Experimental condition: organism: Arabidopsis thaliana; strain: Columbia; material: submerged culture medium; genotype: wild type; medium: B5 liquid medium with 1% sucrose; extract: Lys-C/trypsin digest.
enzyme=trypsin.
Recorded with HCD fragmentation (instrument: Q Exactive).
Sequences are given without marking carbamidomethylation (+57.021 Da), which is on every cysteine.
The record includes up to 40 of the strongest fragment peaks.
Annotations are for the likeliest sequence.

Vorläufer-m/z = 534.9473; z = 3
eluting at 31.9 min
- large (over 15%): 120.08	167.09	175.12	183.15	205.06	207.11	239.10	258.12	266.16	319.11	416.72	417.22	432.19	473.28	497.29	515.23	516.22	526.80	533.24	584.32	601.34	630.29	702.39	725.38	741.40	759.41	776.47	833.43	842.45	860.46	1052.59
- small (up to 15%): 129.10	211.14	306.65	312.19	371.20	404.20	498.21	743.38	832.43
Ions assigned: 175.12: y1, 183.15: internal PL-28, 205.06: b2, 211.14: internal PL, 312.19: internal ITP, 319.11: b3, 371.20: y7-18^2, 404.20: a4, 432.19: b4, 473.28: y4, 515.23: b5-18, 526.80: y10-18^2, 533.24: b5, 584.32: y5-17, 601.34: y5, 630.29: b6, 702.39: y6, 725.38: b7-18, 741.40: y7-18, 743.38: b7, 759.41: y7, 842.45: y8-18, 860.46: y8, 1052.59: y10-18
Assignment: M(ox)GNITPLTGTQGQIR
Certainty: 99%
Chemical formula: C66H115N21O23S
Monoisotopic mass: 1601.8195 Da
Share of listed intensity explained: 70%